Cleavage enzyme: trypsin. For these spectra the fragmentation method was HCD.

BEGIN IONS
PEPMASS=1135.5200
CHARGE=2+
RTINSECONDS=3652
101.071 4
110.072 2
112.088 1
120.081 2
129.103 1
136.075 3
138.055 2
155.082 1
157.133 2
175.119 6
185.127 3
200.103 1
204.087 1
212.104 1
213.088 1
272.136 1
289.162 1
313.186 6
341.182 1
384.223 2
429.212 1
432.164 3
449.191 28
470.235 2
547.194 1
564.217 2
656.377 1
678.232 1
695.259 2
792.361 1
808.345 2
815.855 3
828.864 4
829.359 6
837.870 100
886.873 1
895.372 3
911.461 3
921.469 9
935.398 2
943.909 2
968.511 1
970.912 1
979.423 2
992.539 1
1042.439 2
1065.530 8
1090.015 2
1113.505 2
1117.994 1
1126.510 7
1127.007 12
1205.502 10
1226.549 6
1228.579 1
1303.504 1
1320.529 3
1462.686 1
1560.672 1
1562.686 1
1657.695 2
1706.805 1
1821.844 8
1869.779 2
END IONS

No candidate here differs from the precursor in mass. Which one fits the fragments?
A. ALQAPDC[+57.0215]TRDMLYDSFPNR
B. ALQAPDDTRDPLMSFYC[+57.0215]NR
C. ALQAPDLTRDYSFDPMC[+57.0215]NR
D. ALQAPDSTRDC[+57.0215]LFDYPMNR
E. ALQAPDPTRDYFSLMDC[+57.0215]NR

Best fit: E
The b and y ions that match come to 9 for A, 11 for B, 11 for C, 9 for D and 21 for E.

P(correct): 0.99
Identified fragments:
mz,ion
101.071,imm Q
112.088,imm R-NH3
120.081,imm F
136.075,imm Y
157.133,a2
175.119,y1
185.127,b2
200.103,int QA
213.088,int PD
272.136,y2-NH3
289.162,y2
313.186,b3
384.223,b4
432.164,y3-NH3
449.191,y3
470.235,int DPTR
547.194,y4-NH3
564.217,y4
678.232,y5-NH3
695.259,y5
808.345,y6
828.864,y13-H2O++
829.359,y13-NH3++
837.870,y13++
886.873,y14-NH3++
895.372,y7
935.398,y15-NH3++
943.909,y15++
970.912,y16-NH3++
979.423,y16++
1042.439,y8
1065.530,b10
1126.510,precursor-H2O++
1127.007,precursor-NH3++
1205.502,y9
1228.579,b11
1303.504,y10-NH3
1320.529,y10
1462.686,b13
1657.695,y13-NH3
1706.805,b15
1821.844,b16
1869.779,y15-NH3